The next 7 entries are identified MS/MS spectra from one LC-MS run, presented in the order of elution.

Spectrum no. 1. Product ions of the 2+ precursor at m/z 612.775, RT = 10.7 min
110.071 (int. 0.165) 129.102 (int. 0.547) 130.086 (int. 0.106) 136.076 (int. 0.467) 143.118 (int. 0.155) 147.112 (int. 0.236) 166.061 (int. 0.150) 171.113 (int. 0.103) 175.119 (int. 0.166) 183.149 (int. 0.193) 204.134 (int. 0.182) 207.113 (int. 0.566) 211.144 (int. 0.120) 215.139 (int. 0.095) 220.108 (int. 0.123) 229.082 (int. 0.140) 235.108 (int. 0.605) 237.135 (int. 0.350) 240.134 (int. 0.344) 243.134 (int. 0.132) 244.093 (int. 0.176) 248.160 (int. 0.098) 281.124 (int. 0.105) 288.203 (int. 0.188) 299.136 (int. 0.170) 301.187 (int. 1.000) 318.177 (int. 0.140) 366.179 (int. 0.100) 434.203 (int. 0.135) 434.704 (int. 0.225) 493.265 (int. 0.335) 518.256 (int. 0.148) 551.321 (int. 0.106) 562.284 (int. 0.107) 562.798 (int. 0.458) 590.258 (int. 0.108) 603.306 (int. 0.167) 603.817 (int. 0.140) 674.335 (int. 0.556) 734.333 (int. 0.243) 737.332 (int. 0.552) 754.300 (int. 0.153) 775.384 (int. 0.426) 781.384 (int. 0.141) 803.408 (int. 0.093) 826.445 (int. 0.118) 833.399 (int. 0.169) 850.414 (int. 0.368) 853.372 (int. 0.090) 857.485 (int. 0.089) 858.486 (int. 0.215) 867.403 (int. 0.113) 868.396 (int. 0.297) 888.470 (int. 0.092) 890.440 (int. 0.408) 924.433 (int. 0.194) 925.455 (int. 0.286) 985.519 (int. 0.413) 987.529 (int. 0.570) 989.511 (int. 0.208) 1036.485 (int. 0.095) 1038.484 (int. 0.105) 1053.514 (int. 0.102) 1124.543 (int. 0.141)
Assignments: y1 +K = 147.112, y2 +T = 248.160, y7 = 737.332, y8 +I = 850.414, y10 +GM = 1038.484, b3 +ADG = 244.093, y1-H2O = 129.102, y1-NH3 = 130.086
Assignment: ADGMISEASDTK (prob. 0.90)
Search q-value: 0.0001; Precursor neutral mass: 1223.535 Da

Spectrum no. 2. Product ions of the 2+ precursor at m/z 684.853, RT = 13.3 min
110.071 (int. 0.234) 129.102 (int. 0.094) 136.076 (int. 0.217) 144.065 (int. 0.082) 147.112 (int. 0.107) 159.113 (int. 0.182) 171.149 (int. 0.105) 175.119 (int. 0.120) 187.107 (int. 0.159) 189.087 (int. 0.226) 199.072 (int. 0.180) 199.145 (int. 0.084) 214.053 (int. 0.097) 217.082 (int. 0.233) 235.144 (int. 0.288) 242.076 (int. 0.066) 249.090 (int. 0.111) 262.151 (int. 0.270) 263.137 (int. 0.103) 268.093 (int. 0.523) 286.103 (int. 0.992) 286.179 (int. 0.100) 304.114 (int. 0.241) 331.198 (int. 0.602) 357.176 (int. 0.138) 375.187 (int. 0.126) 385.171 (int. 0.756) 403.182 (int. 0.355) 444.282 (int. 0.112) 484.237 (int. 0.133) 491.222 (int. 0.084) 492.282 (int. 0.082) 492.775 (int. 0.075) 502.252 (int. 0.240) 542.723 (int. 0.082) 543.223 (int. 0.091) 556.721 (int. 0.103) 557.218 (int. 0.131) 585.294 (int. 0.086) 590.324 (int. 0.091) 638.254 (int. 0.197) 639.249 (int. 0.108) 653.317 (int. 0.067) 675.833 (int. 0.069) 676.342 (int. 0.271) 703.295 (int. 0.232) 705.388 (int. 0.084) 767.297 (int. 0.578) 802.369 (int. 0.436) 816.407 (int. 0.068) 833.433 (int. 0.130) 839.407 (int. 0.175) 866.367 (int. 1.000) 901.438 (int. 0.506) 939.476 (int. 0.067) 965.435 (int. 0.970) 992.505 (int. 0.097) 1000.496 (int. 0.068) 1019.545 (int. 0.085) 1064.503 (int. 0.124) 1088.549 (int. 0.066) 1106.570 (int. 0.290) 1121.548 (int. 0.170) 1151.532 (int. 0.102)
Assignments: y1 +K = 147.112, y4 +PSL = 444.282, y7 +SSS = 705.388, y8 +Q = 833.433, y10 +SV = 1019.545, y11 +S = 1106.570, b2 +YV = 263.137, y1-H2O = 129.102, y8-NH3 = 816.407, y11-H2O = 1088.549, a2 = 235.144, prec-NH3²⁺ = 676.342, Y immonium = 136.076
Assignment: YVSSVQSSSPSLK (prob. 0.90)
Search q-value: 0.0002; Precursor neutral mass: 1367.691 Da
Likely interfering peptide: DTSVVVEM[+15.9949]DNSR (2+, m/z 684.30): y1 = 175.119, b2 = 217.082, y2 = 262.151, b3 = 304.114, b4 = 403.182, y4 = 491.222, b5 = 502.252, y5 = 638.254, y6 = 767.297, y7 = 866.367, y8 = 965.435, y9 = 1064.503, y10 = 1151.532

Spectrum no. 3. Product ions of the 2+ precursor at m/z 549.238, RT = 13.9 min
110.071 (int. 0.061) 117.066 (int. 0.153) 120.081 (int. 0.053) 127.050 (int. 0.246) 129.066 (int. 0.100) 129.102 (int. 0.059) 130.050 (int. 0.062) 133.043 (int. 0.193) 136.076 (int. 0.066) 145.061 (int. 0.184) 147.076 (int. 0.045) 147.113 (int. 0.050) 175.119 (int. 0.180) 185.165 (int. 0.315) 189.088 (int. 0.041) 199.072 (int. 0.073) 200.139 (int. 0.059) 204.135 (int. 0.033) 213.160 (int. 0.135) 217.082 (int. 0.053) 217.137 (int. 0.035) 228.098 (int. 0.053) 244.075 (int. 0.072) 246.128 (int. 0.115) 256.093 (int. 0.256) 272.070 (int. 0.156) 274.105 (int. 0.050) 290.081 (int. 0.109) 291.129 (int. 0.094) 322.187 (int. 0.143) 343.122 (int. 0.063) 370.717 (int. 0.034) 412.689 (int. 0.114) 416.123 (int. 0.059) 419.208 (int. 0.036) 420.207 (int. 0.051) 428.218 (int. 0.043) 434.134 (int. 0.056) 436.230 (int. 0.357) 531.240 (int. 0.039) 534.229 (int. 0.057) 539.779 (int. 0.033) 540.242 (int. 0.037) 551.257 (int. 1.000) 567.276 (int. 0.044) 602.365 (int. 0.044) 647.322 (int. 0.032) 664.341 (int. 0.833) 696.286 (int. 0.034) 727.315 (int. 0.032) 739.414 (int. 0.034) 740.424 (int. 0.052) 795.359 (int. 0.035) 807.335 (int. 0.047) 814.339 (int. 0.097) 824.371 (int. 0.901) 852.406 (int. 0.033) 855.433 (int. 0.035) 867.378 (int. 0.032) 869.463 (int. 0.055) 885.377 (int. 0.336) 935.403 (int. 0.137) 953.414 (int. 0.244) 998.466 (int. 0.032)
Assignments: y1 +R = 175.119, y2 +F = 322.187, y3 +N = 436.230, y4 +D = 551.257, y5 +I = 664.341, y6 +C[+57.0215] = 824.371, y6²⁺ = 412.689, y7 +E = 953.414, b2 +GS = 145.061, b3 +E = 274.105, b4 +C[+57.0215] = 434.134, y3-NH3 = 419.208, y4-NH3 = 534.229, y7-H2O = 935.403, b2-H2O = 127.050, b3-H2O = 256.093, b4-H2O = 416.123, a2 = 117.066, internal-SE-CO = 189.088, internal-SE-H2O = 199.072, internal-SE = 217.082, internal-EC[+57.0215]-H2O = 272.070, internal-EC[+57.0215] = 290.081, F immonium = 120.081, C(cam) immonium = 133.043
Assignment: GSEC[+57.0215]IDNFR (prob. 0.99)
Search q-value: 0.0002; Precursor neutral mass: 1096.461 Da

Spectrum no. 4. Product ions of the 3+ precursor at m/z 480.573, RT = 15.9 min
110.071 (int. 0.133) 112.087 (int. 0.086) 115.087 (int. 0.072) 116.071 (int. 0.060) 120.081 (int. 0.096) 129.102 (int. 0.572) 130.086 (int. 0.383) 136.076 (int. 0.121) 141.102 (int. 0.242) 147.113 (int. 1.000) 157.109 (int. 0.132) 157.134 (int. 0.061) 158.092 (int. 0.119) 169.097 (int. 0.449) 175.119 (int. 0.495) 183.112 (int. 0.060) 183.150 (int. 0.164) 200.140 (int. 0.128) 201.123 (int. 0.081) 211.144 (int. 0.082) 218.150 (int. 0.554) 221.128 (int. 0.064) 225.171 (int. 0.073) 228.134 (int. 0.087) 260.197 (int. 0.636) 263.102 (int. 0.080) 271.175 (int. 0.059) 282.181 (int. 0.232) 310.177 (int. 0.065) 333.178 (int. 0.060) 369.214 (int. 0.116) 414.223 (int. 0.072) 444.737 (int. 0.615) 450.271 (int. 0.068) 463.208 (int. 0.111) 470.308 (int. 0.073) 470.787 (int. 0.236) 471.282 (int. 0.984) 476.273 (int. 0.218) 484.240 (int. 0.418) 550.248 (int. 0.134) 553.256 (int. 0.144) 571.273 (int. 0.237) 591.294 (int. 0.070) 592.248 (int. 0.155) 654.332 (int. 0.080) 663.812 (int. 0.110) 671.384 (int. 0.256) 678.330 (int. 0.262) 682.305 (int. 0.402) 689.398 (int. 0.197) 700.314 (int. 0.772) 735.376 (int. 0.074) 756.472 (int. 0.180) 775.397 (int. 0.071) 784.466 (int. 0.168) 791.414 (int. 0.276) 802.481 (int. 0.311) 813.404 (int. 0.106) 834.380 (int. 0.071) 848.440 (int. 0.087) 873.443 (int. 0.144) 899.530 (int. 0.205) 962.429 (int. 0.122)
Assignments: y1 +R = 175.119, y3 +QC[+57.0215] = 463.208, y4 +E = 592.248, y6 +EL = 834.380, y7 +Q = 962.429, y8²⁺ +H = 550.248, y10²⁺ +NI = 663.812, b2 +LN = 228.134, b6 = 735.376, y1-H2O = 157.109, y1-NH3 = 158.092, a2 = 200.140, H immonium = 110.071, R-NH3 immonium = 112.087
Assignment: LNIHQELEQC[+57.0215]R (prob. 0.90)
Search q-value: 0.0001; Precursor neutral mass: 1438.697 Da

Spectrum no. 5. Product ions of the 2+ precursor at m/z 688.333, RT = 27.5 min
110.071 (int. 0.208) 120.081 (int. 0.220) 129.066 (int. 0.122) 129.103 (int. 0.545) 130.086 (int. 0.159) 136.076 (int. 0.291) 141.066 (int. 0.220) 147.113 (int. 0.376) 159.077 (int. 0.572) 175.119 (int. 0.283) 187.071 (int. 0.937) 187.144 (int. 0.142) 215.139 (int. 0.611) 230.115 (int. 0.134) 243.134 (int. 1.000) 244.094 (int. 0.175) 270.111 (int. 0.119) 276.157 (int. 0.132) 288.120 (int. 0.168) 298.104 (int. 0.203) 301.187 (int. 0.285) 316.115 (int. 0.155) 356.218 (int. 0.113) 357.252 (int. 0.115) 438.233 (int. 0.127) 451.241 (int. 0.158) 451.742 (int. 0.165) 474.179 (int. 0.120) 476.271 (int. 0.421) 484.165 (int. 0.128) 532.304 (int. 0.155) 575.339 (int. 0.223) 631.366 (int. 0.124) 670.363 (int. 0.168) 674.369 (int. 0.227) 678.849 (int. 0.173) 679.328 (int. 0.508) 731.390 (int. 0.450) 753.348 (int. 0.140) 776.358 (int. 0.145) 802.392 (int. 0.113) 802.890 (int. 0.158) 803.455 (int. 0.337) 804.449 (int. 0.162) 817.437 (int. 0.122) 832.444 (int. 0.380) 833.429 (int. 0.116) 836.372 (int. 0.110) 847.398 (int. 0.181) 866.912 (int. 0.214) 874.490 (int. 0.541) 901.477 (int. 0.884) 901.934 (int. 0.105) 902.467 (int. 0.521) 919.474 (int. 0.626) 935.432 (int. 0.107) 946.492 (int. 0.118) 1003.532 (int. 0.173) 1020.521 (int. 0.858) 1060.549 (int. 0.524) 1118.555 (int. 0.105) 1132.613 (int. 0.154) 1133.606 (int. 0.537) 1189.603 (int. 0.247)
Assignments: y1 +K = 147.113, y2 +E = 276.157, y4 +SL = 476.271, y5 +V = 575.339, y7 +DI = 803.455, y8 +A = 874.490, y9 +E = 1003.532, y10 +G = 1060.549, y11 +E = 1189.603, b2 +GE = 187.071, b3 +E = 316.115, y1-H2O = 129.103, y1-NH3 = 130.086, b3-H2O = 298.104, b5-H2O = 484.165, a2 = 159.077, a3 = 288.120, prec-H2O²⁺ = 679.328
Assignment: GEEGEADIVSLEK (prob. 0.99)
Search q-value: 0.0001; Precursor neutral mass: 1374.651 Da

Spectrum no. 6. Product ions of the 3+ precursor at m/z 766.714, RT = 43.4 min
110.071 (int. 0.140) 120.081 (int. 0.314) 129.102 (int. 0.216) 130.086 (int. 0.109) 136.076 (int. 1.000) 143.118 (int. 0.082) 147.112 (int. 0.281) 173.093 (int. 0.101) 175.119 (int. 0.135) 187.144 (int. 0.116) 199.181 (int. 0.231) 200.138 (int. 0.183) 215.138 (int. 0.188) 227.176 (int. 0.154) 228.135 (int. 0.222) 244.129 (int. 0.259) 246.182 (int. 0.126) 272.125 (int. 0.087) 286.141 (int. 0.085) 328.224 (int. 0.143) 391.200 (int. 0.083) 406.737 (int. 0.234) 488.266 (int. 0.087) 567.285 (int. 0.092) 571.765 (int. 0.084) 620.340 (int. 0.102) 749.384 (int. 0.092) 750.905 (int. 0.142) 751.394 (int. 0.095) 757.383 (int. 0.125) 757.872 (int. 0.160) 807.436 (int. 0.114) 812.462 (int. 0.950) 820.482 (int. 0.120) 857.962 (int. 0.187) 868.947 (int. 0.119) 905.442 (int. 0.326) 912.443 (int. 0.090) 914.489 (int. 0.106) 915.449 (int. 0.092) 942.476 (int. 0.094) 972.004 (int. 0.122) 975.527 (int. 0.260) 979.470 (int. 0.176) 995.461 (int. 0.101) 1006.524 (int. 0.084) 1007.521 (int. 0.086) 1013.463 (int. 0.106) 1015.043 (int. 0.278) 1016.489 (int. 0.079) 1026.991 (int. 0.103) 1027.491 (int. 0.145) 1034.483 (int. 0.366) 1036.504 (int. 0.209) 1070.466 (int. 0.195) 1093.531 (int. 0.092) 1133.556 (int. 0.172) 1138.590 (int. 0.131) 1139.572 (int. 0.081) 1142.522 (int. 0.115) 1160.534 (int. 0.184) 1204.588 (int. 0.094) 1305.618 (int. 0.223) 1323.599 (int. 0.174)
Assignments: y1 +K = 147.112, y2 +V = 246.182, y7 = 812.462, y7²⁺ = 406.737, y8 +Y = 975.527, y8²⁺ = 488.266, y9 +Y = 1138.590, y14²⁺ = 868.947, y15²⁺ +F = 942.476, b3 +GDI = 286.141, b9 = 1013.463, b10 +F = 1160.534, b11 +Y = 1323.599, y1-H2O = 129.102, y1-NH3 = 130.086, b9-H2O = 995.461, b10-H2O = 1142.522, b10-H2O²⁺ = 571.765, internal-PSRPE = 567.285, H immonium = 110.071, F immonium = 120.081, Y immonium = 136.076
Assignment: GDIEFHNVTFYYPSRPEVK (prob. 0.99)
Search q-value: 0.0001; Precursor neutral mass: 2297.120 Da
Likely interfering peptide: LLTAVEGDC[+57.0215]DVVLK (2+, m/z 766.41): b2 = 227.176, b3 = 328.224, y8 = 905.442, y9 = 1034.483, y10 = 1133.556, y11 = 1204.588

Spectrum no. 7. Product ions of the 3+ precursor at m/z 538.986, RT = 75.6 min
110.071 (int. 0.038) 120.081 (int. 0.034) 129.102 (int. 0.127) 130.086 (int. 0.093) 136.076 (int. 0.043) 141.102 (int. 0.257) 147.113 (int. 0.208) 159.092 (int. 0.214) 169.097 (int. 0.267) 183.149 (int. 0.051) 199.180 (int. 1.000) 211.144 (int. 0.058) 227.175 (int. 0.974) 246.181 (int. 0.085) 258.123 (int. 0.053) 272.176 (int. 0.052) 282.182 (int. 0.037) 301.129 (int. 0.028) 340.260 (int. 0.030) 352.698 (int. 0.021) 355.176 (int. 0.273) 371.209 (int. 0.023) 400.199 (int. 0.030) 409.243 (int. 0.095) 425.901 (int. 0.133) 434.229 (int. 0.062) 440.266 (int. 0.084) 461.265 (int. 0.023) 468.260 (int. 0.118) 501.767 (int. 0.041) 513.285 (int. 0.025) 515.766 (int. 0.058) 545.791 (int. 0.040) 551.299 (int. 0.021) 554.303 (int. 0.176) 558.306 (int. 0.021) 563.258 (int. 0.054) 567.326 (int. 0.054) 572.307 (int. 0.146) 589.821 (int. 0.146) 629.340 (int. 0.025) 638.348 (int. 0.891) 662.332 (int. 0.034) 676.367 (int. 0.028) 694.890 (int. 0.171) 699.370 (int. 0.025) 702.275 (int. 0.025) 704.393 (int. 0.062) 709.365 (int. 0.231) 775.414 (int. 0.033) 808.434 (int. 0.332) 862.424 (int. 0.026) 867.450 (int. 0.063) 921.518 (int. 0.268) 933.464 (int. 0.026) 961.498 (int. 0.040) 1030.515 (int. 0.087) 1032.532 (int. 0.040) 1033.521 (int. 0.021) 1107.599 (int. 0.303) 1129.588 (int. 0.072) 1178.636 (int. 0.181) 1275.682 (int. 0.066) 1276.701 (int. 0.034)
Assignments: y1 +K = 147.113, y2 +V = 246.181, y3 +Y = 409.243, y4 +Y = 572.307, y5 +H = 709.365, y6 +V = 808.434, y7 +I = 921.518, y7²⁺ = 461.265, y8 +W = 1107.599, y8²⁺ = 554.303, y9 +A = 1178.636, y9²⁺ = 589.821, y10 +P = 1275.682, y10²⁺ = 638.348, y10³⁺ = 425.901, y11²⁺ +I = 694.890, b2 +LL = 227.175, b3 +I = 340.260, y1-H2O = 129.102, y1-NH3 = 130.086, y8-NH3²⁺ = 545.791, a2 = 199.180, internal-PA-CO = 141.102, internal-PA = 169.097, internal-IP-CO = 183.149, internal-IP = 211.144, internal-AW = 258.123, internal-IPA = 282.182, internal-HY = 301.129, internal-PAW = 355.176, internal-AWI = 371.209, internal-VHY = 400.199, internal-IPAW = 468.260, internal-IVHY = 513.285, internal-VHYY = 563.258, internal-PAWIV = 567.326, H immonium = 110.071, Y immonium = 136.076, W immonium = 159.092
Assignment: LLIPAWIVHYYVK (prob. 0.99)
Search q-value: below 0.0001; Precursor neutral mass: 1613.936 Da

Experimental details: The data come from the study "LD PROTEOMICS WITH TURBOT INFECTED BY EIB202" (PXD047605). Species sampled: Scophthalmus maximus. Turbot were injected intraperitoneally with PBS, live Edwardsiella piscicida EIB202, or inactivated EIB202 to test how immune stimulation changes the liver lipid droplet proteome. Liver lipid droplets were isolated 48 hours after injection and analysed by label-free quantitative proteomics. Sample details: material: liver lipid droplets; time: 48 hours post-injection; treatment: PBS injection (control). Digested with trypsin. Note that the data were acquired on Q Exactive HF with HCD fragmentation.